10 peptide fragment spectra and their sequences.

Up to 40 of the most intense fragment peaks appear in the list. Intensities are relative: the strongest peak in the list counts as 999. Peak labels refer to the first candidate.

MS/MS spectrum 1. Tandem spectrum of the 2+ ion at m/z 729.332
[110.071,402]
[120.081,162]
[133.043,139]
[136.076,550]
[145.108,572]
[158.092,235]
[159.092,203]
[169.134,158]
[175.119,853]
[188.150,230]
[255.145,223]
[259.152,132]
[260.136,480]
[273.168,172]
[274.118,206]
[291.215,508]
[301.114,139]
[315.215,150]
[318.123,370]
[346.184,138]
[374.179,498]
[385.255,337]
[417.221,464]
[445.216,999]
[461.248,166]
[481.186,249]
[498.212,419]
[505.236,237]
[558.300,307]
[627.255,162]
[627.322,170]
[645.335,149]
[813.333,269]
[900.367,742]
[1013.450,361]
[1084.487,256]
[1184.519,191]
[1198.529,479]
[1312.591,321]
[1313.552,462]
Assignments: y1 +R 175.12 | y3 +YC(+57.02) 498.21 | y4 +E 627.26 | y5 +W 813.33 | y6 +S 900.37 | y7 +L 1013.45 | y8 +A 1084.49 | y9 +N 1198.53 | b1 +(+144.10)-D 260.14 | b2 +N 374.18 | b3 +A 445.22 | b4 +L 558.30 | b5 +S 645.34 | y1-NH3 158.09 | y2-NH3 318.12 | y3-NH3 481.19 | b5-H2O 627.32 | a2 346.18 | a3 417.22 | int. SW 274.12 | C(cam) immonium 133.04 | Y immonium 136.08 | W immonium 159.09 | whole tag 145.11
Candidate sequences:
#1 (+144.10)-DNALSWEYC(+57.02)R, probability 99%
Modifications: an iTRAQ 4-plex tag on the N-terminus and carbamidomethylation on C9
Elemental formula: C60[13C]3H92N17[15N]O20S
Theoretical neutral mass: 1456.6527 Da
Share of listed intensity explained: 70%
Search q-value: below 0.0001
Organism: Mus musculus
Observed mass: 1456.649 Da
Order not shown by the fragments: Y8-C9

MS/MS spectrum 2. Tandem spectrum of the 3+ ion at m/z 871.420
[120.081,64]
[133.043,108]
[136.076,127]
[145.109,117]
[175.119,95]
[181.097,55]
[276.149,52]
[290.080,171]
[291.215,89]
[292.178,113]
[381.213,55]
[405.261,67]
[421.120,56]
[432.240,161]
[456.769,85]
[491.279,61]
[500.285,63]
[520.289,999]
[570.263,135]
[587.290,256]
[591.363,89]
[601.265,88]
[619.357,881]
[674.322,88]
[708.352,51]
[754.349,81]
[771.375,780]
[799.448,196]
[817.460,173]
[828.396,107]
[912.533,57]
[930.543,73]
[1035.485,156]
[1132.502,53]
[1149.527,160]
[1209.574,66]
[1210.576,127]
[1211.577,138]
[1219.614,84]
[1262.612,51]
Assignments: y1 +R 175.12 | y5 587.29 | y6 +S 674.32 | y7 +P 771.38 | y9 +YT 1035.49 | y10 +N 1149.53 | y11 +L 1262.61 | b1 +(+144.10)-F 292.18 | b2 +I 405.26 | b3 +D 520.29 | b4 +V 619.36 | b6 +PT 817.46 | b7 +L 930.54 | b9 +C(+57.02)E 1219.61 | y5-NH3 570.26 | y7-NH3 754.35 | y10-NH3 1132.50 | b6-H2O 799.45 | b7-H2O 912.53 | a4 591.36 | int. C(+57.02)E 290.08 | int. C(+57.02)EM 421.12 | int. PTLC(+57.02)E 601.27 | F immonium 120.08 | C(cam) immonium 133.04 | Y immonium 136.08 | whole tag 145.11
Candidate sequences:
#1 (+144.10)-FIDVPTLC(+57.02)EMLNYTPSPSNNR, probability 99%
Modifications: an iTRAQ 4-plex tag on the N-terminus and carbamidomethylation on C8
Elemental formula: C111[13C]3H178N29[15N]O36S2
Theoretical neutral mass: 2611.2532 Da
Share of listed intensity explained: 83%
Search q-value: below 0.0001
Organism: Mus musculus
Observed mass: 2611.238 Da
Order not shown by the fragments: P5-T6, C8-E9, Y13-T14, P17-N20

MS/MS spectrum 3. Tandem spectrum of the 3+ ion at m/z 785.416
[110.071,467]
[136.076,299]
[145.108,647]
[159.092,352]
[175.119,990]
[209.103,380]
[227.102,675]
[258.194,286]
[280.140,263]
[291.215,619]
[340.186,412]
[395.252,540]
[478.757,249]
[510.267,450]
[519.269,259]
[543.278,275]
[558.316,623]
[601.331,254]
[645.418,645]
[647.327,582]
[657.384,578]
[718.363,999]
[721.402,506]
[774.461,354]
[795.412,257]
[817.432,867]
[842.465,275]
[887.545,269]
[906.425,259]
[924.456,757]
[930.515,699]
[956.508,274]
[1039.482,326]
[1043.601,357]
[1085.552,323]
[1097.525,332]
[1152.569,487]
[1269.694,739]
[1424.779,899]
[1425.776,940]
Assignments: y1 +R 175.12 | y4 +AYT 510.27 | y5 +H 647.33 | y6 +A 718.36 | y7 +V 817.43 | y8 +L 930.52 | y9 +L 1043.60 | y11 +PE 1269.69 | b1 +(+144.10)-I 258.19 | b2 +H 395.25 | b3 +Y 558.32 | b4 +V 657.38 | b6 +GQ 842.47 | b7 +N 956.51 | b7++ 478.76 | b8 +E 1085.55 | b8++ 543.28 | int. AH 209.10 | int. EP 227.10 | int. AHA 280.14 | int. PEL 340.19 | H immonium 110.07 | Y immonium 136.08 | whole tag 145.11
Candidate sequences:
#1 (+144.10)-IHYVGQNEPELLVAHAYTR, probability 99%
Modifications: an iTRAQ 4-plex tag on the N-terminus
Elemental formula: C104[13C]3H164N29[15N]O30
Theoretical neutral mass: 2353.2301 Da
Share of listed intensity explained: 62%
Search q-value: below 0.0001
Organism: Mus musculus
Observed mass: 2353.226 Da
Order not shown by the fragments: G5-Q6, P9-E10, A16-T18

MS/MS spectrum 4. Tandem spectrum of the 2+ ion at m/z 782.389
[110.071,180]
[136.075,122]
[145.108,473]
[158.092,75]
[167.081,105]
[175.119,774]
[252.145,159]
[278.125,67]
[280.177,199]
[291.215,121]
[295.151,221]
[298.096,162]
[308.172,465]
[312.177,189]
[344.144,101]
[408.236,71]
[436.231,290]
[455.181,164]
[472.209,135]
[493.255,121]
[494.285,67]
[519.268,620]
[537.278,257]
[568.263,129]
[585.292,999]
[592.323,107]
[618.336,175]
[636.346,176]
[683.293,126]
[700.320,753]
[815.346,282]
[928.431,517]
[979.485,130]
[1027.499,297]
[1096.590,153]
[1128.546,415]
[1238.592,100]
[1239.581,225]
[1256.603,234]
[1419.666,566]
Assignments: y1 +R 175.12 | y2 +H 312.18 | y3 +C(+57.02) 472.21 | y4 +I 585.29 | y5 +D 700.32 | y6 +D 815.35 | y7 +I 928.43 | y8 +V 1027.50 | y9 +T 1128.55 | y10 +Q 1256.60 | b1 +(+144.10)-Y 308.17 | b2 +Q 436.23 | b3 +T 537.28 | b4 +V 636.35 | b7 +IDD 979.49 | y1-NH3 158.09 | y2-NH3 295.15 | y3-NH3 455.18 | y4-NH3 568.26 | y5-NH3 683.29 | y10-H2O 1238.59 | y10-NH3 1239.58 | b3-H2O 519.27 | b4-H2O 618.34 | a1 280.18 | a2 408.24 | int. C(+57.02)H 298.10 | int. IDD 344.14 | H immonium 110.07 | Y immonium 136.08 | whole tag 145.11
Candidate sequences:
#1 (+144.10)-YQTVIDDIC(+57.02)HR, probability 99%
Modifications: an iTRAQ 4-plex tag on the N-terminus and carbamidomethylation on C9
Elemental formula: C64[13C]3H106N19[15N]O21S
Theoretical neutral mass: 1562.7633 Da
Share of listed intensity explained: 86%
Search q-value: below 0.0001
Organism: Mus musculus
Observed mass: 1562.763 Da
Order not shown by the fragments: none

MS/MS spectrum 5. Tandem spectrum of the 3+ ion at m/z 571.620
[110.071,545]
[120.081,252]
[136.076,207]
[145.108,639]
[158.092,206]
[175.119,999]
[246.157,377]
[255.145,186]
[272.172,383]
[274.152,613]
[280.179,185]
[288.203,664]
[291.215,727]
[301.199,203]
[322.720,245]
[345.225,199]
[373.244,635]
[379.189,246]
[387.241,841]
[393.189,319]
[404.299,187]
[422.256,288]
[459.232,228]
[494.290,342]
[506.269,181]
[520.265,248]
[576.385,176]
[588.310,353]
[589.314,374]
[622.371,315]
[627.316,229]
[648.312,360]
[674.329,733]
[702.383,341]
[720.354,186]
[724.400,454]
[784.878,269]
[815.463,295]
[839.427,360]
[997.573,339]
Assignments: y1 +R 175.12 | y2 +I 288.20 | y5 +PC(+57.02)E 674.33 | y8++ +C(+57.02)FK(+144.10) 627.32 | y9++ +W 720.35 | b1 +(+144.10)-E 274.15 | b5++ 520.27 | y1-NH3 158.09 | a1 246.16 | F immonium 120.08 | whole tag 145.11
Candidate sequences:
#1 (+144.10)-EWC(+57.02)FK(+144.10)PC(+57.02)EIR, probability 99%
Modifications: an iTRAQ 4-plex tag on the N-terminus, carbamidomethylation on C3, an iTRAQ 4-plex tag on K5 and carbamidomethylation on C7
Elemental formula: C71[13C]6H117N19[15N]2O19S2
Theoretical neutral mass: 1711.8418 Da
Share of listed intensity explained: 34%
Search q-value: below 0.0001
Observed mass: 1711.838 Da
Order not shown by the fragments: C3-K5, P6-E8

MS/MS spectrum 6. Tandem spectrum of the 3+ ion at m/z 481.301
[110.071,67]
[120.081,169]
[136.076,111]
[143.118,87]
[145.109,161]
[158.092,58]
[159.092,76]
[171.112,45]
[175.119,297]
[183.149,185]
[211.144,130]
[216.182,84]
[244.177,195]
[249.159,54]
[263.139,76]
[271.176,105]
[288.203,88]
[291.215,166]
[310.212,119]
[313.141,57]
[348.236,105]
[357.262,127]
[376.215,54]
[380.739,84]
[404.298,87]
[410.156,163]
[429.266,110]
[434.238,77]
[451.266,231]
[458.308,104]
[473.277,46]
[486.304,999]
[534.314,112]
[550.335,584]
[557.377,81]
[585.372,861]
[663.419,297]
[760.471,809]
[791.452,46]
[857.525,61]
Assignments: y1 +R 175.12 | y2 +L 288.20 | y3 +Y 451.27 | y4 +V 550.34 | y5 +I 663.42 | y6 +P 760.47 | y6++ 380.74 | y7 +P 857.53 | y7++ 429.27 | b1 +(+144.10)-V 244.18 | b2 +L 357.26 | b3 +E 486.30 | b4 +V 585.37 | y1-NH3 158.09 | y2-NH3 271.18 | y3-NH3 434.24 | y9-H2O++ 534.31 | a1 216.18 | a3 458.31 | a4 557.38 | int. PI-CO 183.15 | int. PI 211.14 | int. VY 263.14 | int. PIV 310.21 | int. PIVY 473.28 | Y immonium 136.08 | whole tag 145.11
Candidate sequences:
#1 (+144.10)-VLEVPPIVYLR, probability 99%
Modifications: an iTRAQ 4-plex tag on the N-terminus
Elemental formula: C67[13C]3H116N15[15N]O16
Theoretical neutral mass: 1440.8826 Da
Share of listed intensity explained: 84%
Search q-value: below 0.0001
Organism: Mus musculus
Observed mass: 1440.881 Da
Order not shown by the fragments: none

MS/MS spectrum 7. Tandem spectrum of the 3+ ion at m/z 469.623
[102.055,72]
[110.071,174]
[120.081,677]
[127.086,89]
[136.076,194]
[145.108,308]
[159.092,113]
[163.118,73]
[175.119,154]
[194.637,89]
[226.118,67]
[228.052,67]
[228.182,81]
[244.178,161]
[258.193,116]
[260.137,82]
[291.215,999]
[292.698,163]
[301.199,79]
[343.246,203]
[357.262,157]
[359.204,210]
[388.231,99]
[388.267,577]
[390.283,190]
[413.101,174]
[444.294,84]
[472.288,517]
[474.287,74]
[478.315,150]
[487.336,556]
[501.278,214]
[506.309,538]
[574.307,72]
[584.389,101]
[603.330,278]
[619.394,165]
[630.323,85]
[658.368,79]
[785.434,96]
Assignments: y1 +K(+144.10) 291.22 | y2 +V 390.28 | y3 +P 487.34 | y4 +P 584.39 | y4++ 292.70 | b1 +(+144.10)-V 244.18 | b2 +V 343.25 | b3 +Y 506.31 | b4 +I 619.39 | a3 478.32 | F immonium 120.08 | Y immonium 136.08 | whole tag 145.11
Candidate sequences:
#1 (+144.10)-VVYIFGPPVK(+144.10), probability 90%
Modifications: an iTRAQ 4-plex tag on the N-terminus and an iTRAQ 4-plex tag on K10
Elemental formula: C65[13C]6H111N13[15N]2O14
Theoretical neutral mass: 1405.8577 Da
Share of listed intensity explained: 53%
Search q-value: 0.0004
Organism: Mus musculus
Observed mass: 1405.847 Da
Order not shown by the fragments: F5-G6

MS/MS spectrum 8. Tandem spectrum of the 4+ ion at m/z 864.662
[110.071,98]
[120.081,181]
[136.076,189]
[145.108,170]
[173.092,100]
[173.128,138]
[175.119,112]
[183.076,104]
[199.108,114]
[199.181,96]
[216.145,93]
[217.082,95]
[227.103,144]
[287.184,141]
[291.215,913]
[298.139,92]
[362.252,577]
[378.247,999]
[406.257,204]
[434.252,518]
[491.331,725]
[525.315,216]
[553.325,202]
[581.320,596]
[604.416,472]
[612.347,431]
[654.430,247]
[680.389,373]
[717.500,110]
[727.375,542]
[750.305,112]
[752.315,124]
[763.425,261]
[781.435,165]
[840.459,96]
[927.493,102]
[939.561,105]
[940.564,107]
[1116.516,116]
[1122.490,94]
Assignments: y1 +K(+144.10) 291.22 | y2 +A 362.25 | y3 +Y 525.32 | y4 +S 612.35 | y5 +D 727.38 | y6 +I 840.46 | y7 +S 927.49 | b1 +(+144.10)-A 216.15 | b2 +A 287.18 | b3 +F 434.25 | b4 +F 581.32 | b5 +V 680.39 | b6 +T 781.44 | b18++ 1116.52 | b6-H2O 763.43 | a3 406.26 | a4 553.33 | int. PE-CO 199.11 | int. ES 217.08 | int. PE 227.10 | int. PEA 298.14 | F immonium 120.08 | Y immonium 136.08 | whole tag 145.11
Candidate sequences:
#1 (+144.10)-AAFFVTLDESEQGYREEDPEASIDSYAK(+144.10), probability 99%
Modifications: an iTRAQ 4-plex tag on the N-terminus and an iTRAQ 4-plex tag on K28
Elemental formula: C147[13C]6H227N35[15N]2O54
Theoretical neutral mass: 3454.6296 Da
Share of listed intensity explained: 64%
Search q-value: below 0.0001
Organism: Mus musculus
Observed mass: 3454.619 Da
Order not shown by the fragments: L7-D18, P19-A21

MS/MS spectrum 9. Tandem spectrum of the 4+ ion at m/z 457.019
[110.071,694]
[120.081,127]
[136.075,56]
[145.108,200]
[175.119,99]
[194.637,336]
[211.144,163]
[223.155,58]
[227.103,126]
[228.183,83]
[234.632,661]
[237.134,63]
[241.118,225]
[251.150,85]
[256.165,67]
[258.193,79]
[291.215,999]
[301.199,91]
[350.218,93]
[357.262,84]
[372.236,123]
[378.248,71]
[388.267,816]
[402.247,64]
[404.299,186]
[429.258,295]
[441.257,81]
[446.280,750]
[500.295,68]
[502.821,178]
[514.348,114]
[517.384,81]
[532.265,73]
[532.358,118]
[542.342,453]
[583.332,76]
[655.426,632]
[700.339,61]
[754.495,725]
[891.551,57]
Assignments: y1 +K(+144.10) 291.22 | y2 +P 388.27 | y2++ 194.64 | b2 +(+144.10)-NL 372.24 | b3 +G 429.26 | b4 +L 542.34 | b5 +L 655.43 | b6 +V 754.50 | b7 +H 891.55 | b7++ 446.28 | b8++ +L 502.82 | a4 514.35 | int. HL-CO 223.16 | int. VH 237.13 | int. HL 251.15 | int. LVH 350.22 | H immonium 110.07 | whole tag 145.11
Candidate sequences:
#1 (+144.10)-NLGLLVHLMTSNPK(+144.10), probability 99%
Modifications: an iTRAQ 4-plex tag on the N-terminus and an iTRAQ 4-plex tag on K14
Elemental formula: C76[13C]6H141N21[15N]2O21S
Theoretical neutral mass: 1824.0535 Da
Share of listed intensity explained: 71%
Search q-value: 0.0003
Organism: Mus musculus
Observed mass: 1824.047 Da
Order not shown by the fragments: N1-L2, M9-N12

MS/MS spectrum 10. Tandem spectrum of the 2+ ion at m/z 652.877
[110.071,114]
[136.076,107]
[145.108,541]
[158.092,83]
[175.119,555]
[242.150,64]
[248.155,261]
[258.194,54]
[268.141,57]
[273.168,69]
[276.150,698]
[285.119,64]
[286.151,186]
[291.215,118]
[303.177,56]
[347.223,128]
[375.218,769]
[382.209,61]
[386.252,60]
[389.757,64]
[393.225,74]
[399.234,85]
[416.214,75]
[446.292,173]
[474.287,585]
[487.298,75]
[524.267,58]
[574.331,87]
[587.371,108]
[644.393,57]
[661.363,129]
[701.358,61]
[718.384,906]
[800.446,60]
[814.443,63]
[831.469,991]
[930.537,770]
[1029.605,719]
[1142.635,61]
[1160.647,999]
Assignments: y1 +R 175.12 | y2 +Q 303.18 | b1 +(+144.10)-Q 273.17 | b2 +L 386.25 | b3 +T 487.30 | b4 +S 574.33 | y1-NH3 158.09 | y2-NH3 286.15 | y3-NH3 399.23 | y7-H2O 800.45 | whole tag 145.11
Candidate sequences:
#1 (+144.10)-QLTSAMLLQR, probability 90%
Modifications: an iTRAQ 4-plex tag on the N-terminus
Elemental formula: C53[13C]3H101N16[15N]O16S
Theoretical neutral mass: 1303.7404 Da
Share of listed intensity explained: 18%
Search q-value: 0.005
Organism: Mus musculus
Observed mass: 1303.739 Da
Order not shown by the fragments: A5-L8

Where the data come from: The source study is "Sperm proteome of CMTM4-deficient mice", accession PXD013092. Taxonomy: Mus musculus. Experimental condition: material: sperm; itraq mix: Cmtm4 knockout and wild type. Protein digestion was performed with trypsin. Instrument for these spectra: Q Exactive.